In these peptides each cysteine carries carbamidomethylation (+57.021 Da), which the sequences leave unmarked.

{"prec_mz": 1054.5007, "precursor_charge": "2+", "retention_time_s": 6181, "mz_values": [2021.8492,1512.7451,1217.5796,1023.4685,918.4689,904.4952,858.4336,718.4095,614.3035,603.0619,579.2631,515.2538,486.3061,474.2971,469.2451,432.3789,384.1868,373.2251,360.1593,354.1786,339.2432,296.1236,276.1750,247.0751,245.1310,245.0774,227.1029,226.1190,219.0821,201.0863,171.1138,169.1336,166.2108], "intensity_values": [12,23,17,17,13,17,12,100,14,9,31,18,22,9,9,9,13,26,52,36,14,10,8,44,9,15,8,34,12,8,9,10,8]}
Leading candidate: DMIVEEDTAEAWPFKLDV
Estimated confidence: good, 90%
Lower-ranked matches: none close
Modifications: none | Chemical formula: C95H142N20O32S | Monoisotopic mass: 2106.9820 Da | Mass error: +2.3 ppm | Matched intensity: 44% | Cleavages seen: 5 of 17 | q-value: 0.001 | Protein: Fungal N-terminal domain-containing protein (SMACR_06076, A0A8S8ZQR6) | Neutral mass: 2106.987 Da | Residues the ladder does not order: D1-M2, V4-A11, P13-F14, K15-V18
Explained peaks:
| m/z | ion |
|---|---|
| 219.0821 | a2 |
| 247.0751 | b2 |
| 360.1593 | b3 |
| 373.2251 | int(PFK) |
| 474.2971 | y4 |
| 486.3061 | int(PFKL) |
| 718.4095 | y6 |
| 904.4952 | y7 |

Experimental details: Species sampled: Sordaria macrospora. Recorded for this sample: strain: R19027 (wild type); genotype: wild type; genome: PRJNA391581; material: mycelium; time: 7 days; medium: BMM liquid medium; method: trypsin digestion, pH 8. Digestion: trypsin.